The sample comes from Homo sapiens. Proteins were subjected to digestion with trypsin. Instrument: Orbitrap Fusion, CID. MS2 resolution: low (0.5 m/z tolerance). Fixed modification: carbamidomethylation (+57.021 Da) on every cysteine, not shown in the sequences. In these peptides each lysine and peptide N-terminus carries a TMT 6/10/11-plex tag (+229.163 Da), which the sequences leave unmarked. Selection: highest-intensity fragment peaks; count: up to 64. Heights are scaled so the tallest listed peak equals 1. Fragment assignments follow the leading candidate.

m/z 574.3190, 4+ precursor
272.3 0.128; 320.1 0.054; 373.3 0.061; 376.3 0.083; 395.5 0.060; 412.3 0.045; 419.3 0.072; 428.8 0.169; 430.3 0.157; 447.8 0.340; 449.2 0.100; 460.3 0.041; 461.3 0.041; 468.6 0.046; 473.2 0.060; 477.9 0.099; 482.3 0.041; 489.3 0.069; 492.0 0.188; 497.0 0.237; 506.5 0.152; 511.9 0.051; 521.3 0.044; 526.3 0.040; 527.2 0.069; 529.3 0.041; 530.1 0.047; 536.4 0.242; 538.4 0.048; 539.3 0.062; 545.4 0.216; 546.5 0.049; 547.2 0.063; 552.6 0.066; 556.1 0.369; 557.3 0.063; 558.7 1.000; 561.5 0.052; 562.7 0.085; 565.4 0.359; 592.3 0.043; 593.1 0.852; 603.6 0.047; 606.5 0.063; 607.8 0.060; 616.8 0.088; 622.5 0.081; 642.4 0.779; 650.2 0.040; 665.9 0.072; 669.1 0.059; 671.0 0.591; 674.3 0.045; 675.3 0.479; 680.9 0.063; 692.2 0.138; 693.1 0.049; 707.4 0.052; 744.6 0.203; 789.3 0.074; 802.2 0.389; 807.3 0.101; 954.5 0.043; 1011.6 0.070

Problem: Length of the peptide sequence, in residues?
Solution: Length: 19 residues.

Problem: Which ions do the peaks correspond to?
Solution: 272.3 is y2 | 373.3 is y3 | 412.3 is y4-H2O | 430.3 is y4 | 477.9 is y8²⁺ | 506.5 is y9²⁺ | 536.4 is b8²⁺ | 545.4 is y5 | 546.5 is y5 iso1 | 556.1 is y10²⁺ | 593.1 is b9²⁺ | 642.4 is b10²⁺ | 669.1 is y12²⁺ | 671.0 is b11²⁺ | 692.2 is y6 | 693.1 is y6 iso1 | 744.6 is b12²⁺ | 802.2 is b13²⁺ | 807.3 is y7 | 954.5 is y8 | 1011.6 is y9

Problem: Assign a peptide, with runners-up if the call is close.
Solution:
1. RPFGISALIVGFDFDGTPR 0.99